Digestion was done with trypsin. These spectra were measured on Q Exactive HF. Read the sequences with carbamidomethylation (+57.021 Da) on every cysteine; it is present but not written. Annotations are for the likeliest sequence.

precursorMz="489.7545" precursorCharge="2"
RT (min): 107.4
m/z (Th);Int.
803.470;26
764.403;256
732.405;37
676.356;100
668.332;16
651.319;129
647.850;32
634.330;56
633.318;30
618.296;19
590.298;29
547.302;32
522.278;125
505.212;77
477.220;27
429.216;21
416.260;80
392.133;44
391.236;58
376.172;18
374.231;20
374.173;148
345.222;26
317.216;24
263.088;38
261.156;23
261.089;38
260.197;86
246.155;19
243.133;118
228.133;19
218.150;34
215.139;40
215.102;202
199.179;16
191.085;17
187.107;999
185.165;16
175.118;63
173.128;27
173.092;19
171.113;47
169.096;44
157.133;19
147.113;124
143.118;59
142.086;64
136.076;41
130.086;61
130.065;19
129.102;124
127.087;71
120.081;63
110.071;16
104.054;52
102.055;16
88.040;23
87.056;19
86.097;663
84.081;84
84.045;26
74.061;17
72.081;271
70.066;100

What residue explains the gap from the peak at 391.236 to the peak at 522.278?
The observed gap, 131.042, agrees with the residue mass of methionine (M), 131.040.

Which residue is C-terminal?
It is lysine (K).

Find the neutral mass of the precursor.
977.494 Da, obtained as 2 × (m/z − 1.00728).

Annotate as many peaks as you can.
147.113 (y1); 260.197 (y2); 391.236 (y3); 522.278 (y4); 651.319 (y5); 764.403 (y6); 215.102 (b2); 129.102 (y1-H2O); 130.086 (y1-NH3); 88.040 (a1); 187.107 (a2); 215.139 (int. LE-CO); 243.133 (int. LE); 261.089 (int. EM); 263.088 (int. MM); 374.173 (int. LEM); 376.172 (int. MMI); 392.133 (int. EMM); 505.212 (int. LEMM); 72.081 (imm(V)); 84.045 (imm(E-H2O)); 84.081 (imm(K-NH3)); 86.097 (imm(L/I)); 102.055 (imm(E)); 104.054 (imm(M))

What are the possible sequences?
DVLEMMIK
Est. probability: 99%

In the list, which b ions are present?
b2.

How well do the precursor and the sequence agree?
Error +1.9 ppm vs. calculated m/z 489.7536.

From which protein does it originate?
2-methylcitrate dehydratase (prpD, A0ABM5LYS3), residues 141 to 148.